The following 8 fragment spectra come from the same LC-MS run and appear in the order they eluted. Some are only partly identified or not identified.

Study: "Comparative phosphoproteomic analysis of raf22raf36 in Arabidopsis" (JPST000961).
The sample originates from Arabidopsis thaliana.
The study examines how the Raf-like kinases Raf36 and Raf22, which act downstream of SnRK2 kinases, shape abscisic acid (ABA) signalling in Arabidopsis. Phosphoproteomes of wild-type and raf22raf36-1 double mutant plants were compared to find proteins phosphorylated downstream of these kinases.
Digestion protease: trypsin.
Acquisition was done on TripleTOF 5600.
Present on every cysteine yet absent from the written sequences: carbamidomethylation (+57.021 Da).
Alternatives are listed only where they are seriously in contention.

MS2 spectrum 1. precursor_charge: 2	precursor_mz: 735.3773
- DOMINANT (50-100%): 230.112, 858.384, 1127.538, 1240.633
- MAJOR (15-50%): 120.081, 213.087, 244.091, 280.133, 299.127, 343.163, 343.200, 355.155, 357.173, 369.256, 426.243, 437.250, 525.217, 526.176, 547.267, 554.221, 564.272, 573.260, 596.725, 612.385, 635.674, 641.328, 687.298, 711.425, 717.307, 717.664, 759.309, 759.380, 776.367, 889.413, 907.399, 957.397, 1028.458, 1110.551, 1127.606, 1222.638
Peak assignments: 230.112 [y2 +PN] | 343.200 [y3 +I] | 711.425 [y7] | 1127.606 [y11] | 244.091 [b2 +DQ] | 343.163 [b3 +V] | 759.309 [b7] | 858.384 [b8 +V] | 1127.538 [b11 +GIV] | 1240.633 [b12 +I] | 213.087 [y2-17] | 1110.551 [b11-17] | 1222.638 [b12-18]
Top candidate: DQVTAEDVGIVIPN (0.85)
Share of listed intensity explained: 52% | Observed mass: 1468.740 Da | Peptide ends: one end was not made by the enzyme

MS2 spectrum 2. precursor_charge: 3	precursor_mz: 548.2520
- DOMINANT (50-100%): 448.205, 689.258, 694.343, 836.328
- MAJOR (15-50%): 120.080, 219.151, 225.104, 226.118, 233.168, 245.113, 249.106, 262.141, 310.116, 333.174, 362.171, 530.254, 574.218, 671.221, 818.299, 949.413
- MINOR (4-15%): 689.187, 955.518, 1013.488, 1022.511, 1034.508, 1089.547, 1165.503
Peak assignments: 262.141 [y2 +DK] | 333.174 [y3 +A] | 448.205 [y4 +D] | 694.343 [y6 +FV] | 310.116 [b3 +N[+0.9840]HG] | 574.218 [b5 +TY] | 689.258 [b6 +D] | 836.328 [b7 +F] | 949.413 [b8 +I] | 245.113 [y2-17] | 530.254 [y5-17] | 818.299 [b7-18] | 362.171 [internal FVD] | 120.080 [immonium F]
Top candidate: N[+0.9840]HGTYDFIFVDADK (0.95)
Share of listed intensity explained: 75% | From protein: Caffeoyl-CoA O-methyltransferase 1 (CCOAOMT1, O49499) | Observed mass: 1641.734 Da

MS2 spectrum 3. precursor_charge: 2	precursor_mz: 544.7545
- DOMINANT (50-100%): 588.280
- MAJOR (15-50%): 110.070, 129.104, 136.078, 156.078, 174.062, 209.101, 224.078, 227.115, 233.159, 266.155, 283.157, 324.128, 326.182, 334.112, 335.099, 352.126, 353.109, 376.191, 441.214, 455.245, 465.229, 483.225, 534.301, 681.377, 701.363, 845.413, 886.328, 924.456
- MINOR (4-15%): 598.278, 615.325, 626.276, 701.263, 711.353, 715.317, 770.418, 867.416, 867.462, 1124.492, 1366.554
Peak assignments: 156.078 [y1 +H] | 227.115 [y2 +A] | 326.182 [y3 +V] | 441.214 [y4 +D] | 588.280 [y5 +F] | 701.363 [y6 +L] | 845.413 [y8 +GS] | 483.225 [b5-18] | 376.191 [internal LFD] | 110.070 [immonium H]
Top candidate: ENGSLFDVAH (0.99)
Share of listed intensity explained: 42% | Observed mass: 1087.494 Da | Peptide ends: one end was not made by the enzyme

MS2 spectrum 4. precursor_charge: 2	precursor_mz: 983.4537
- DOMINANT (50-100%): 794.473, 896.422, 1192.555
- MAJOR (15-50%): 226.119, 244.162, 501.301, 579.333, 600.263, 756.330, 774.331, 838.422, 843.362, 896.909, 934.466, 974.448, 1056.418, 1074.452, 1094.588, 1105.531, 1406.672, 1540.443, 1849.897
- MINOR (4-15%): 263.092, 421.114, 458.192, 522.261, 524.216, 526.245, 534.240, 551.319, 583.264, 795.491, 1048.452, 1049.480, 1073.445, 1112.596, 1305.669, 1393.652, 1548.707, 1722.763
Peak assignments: 244.162 [y2 +PK] | 501.301 [y5 +GSL] | 794.473 [y8 +PPV] | 1105.531 [y11 +GSS[+79.9663]] | 1192.555 [y12 +S] | 1305.669 [y13 +L] | 1406.672 [y14 +T] | 896.422 [y17^2+ +PQC] | 774.331 [b7] | 1722.763 [b17] | 1094.588 [y12-98] | 1548.707 [y15-18] | 756.330 [b7-18] | 843.362 [b8-18] | 1074.452 [b11-98] | 934.466 [prec-98^2+] | 974.448 [prec-18^2+] | 226.119 [internal PQ] | 551.319 [internal PPVGSL]
Top candidate: SSPQCTLSGSS[+79.9663]PPVGSLPK (0.70) or SSPQCTLSGS[+79.9663]SPPVGSLPK (0.20)
Observed mass: 1964.893 Da

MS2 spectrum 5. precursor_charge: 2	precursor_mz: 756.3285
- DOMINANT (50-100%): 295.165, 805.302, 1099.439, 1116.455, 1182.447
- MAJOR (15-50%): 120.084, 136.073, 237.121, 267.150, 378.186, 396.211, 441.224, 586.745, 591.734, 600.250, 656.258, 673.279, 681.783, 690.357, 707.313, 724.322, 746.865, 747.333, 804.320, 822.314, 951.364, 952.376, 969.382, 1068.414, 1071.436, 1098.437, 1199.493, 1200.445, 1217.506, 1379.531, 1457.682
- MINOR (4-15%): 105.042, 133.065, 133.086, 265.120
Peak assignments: 295.165 [y2 +YL] | 396.211 [y3 +T] | 690.357 [y5 +FF] | 822.314 [b7] | 969.382 [b8 +F] | 1116.455 [b9 +F] | 1217.506 [b10 +T] | 441.224 [b4-98] | 805.302 [b7-17] | 951.364 [b8-18] | 1098.437 [b9-18] | 1099.439 [b9-17] | 1199.493 [b10-18] | 600.250 [b10-18^2+] | 681.783 [b11-18^2+] | 747.333 [prec-18^2+] | 237.121 [internal TY-28] | 265.120 [internal TY] | 120.084 [immonium F] | 136.073 [immonium Y]
Top candidate: QRSS[+79.9663]PADFFTYL (0.55) or QRS[+79.9663]SPADFFTYL (0.10)
Observed mass: 1510.642 Da

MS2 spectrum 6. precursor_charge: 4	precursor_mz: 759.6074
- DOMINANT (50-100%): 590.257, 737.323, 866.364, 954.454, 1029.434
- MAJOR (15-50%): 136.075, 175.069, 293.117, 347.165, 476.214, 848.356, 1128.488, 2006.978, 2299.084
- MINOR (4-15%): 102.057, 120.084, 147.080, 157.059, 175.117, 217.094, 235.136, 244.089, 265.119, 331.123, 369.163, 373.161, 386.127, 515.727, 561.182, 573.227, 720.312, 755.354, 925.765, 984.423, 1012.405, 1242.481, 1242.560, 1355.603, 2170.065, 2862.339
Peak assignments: 175.117 [y1 +R] | 347.165 [y3 +GD] | 476.214 [y4 +E] | 590.257 [y5 +N] | 737.323 [y6 +F] | 369.163 [y6^2+] | 866.364 [y7 +E] | 1029.434 [y8 +Y] | 1128.488 [y9 +V] | 1242.560 [y10 +N] | 1355.603 [y11 +L] | 175.069 [b2 +SS] | 954.454 [b17^2+] | 2006.978 [b18 +V] | 2170.065 [b19 +Y] | 2299.084 [b20 +E] | 573.227 [y5-17] | 848.356 [y7-18] | 1012.405 [y8-17] | 157.059 [b2-18] | 244.089 [b3-18] | 331.123 [b4-18] | 561.182 [b6-17] | 755.354 [prec-17^4+] | 136.075 [immonium Y]
Top candidate: SSSSNDYSRPTKIQELNVYEFNEGDR (0.90)
Share of listed intensity explained: 84% | Observed mass: 3034.400 Da | Peptide ends: one end was not made by the enzyme

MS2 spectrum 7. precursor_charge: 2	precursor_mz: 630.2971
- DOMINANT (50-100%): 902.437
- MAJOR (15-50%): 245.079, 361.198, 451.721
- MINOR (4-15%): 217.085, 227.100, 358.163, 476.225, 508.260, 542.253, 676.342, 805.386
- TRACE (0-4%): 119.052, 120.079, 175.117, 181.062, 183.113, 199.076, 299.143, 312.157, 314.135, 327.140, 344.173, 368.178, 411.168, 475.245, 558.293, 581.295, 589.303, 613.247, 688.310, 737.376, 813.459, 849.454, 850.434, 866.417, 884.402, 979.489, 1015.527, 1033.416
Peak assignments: 175.117 [y1 +R] | 361.198 [y2 +W] | 476.225 [y3 +D] | 589.303 [y4 +I] | 676.342 [y5 +S] | 805.386 [y6 +E] | 902.437 [y7 +P] | 451.721 [y7^2+] | 1015.527 [y8 +L] | 508.260 [y8^2+] | 245.079 [b2 +DE] | 358.163 [b3 +L] | 344.173 [y2-17] | 217.085 [a2] | 314.135 [internal PES]
Top candidate: DELPESIDWR (0.99)
Share of listed intensity explained: 78% | Observed mass: 1258.580 Da | Peptide ends: one end was not made by the enzyme

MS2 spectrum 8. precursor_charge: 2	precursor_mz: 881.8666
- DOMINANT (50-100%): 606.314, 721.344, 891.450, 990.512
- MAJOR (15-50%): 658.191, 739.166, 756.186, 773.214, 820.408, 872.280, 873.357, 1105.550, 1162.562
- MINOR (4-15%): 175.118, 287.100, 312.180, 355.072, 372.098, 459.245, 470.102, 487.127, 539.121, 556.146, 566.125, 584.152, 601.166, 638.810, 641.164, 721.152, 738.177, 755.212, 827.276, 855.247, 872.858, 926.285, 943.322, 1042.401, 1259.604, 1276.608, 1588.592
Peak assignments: 175.118 [y1 +R] | 312.180 [y2 +H] | 459.245 [y3 +F] | 606.314 [y4 +F] | 721.344 [y5 +D] | 820.408 [y6 +V] | 891.450 [y7 +A] | 990.512 [y8 +V] | 1105.550 [y9 +D] | 1162.562 [y10 +G] | 1276.608 [y11 +N] | 638.810 [y11^2+] | 372.098 [b3 +CNN[-17.0265]] | 487.127 [b4 +D] | 601.166 [b5 +N] | 658.191 [b6 +G] | 773.214 [b7 +D] | 872.280 [b8 +V] | 943.322 [b9 +A] | 1042.401 [b10 +V] | 1588.592 [b14] | 1259.604 [y11-17] | 355.072 [b3-17] | 470.102 [b4-17] | 584.152 [b5-17] | 641.164 [b6-17] | 755.212 [b7-18] | 756.186 [b7-17] | 855.247 [b8-17] | 926.285 [b9-17] | 872.858 [prec-18^2+] | 873.357 [prec-17^2+] | 287.100 [internal DNG]
Top candidate: CNN[-17.0265]DNGDVAVDFFHR (0.35) or CN[-17.0265]NDNGDVAVDFFHR (0.35)
Observed mass: 1761.719 Da